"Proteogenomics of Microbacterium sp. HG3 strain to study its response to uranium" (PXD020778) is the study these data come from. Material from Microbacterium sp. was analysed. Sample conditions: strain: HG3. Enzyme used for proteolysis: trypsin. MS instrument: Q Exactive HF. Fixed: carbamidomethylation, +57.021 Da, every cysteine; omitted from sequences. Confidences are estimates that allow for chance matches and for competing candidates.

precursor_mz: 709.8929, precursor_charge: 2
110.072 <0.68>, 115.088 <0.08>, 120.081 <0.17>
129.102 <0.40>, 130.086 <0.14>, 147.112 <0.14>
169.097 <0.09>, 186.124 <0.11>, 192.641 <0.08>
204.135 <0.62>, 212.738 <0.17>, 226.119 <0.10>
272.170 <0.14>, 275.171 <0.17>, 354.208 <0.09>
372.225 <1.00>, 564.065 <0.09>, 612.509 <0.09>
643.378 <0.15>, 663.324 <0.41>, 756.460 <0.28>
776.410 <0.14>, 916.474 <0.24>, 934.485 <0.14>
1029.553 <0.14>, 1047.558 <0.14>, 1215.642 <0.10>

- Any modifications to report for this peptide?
  Yes. Modification(s): cyclisation to pyroglutamate on the N-terminus.

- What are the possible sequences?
    [Gln->pyro-Glu]-QFGPLHLGTLPAGK (prob. 99%)

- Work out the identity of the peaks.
  H immonium 110.072; F immonium 120.081; y1-H2O 129.102; y1-NH3 130.086; y1 147.112; int(PA) 169.097; y2-H2O 186.124; y2 204.135; int(PAG) 226.119; y3 275.171; y4 372.225; y7 643.378; b6 663.324; y8 756.460; b7 776.410; b9-H2O 916.474; b9 934.485; b10-H2O 1029.553; b10 1047.558; b12 1215.642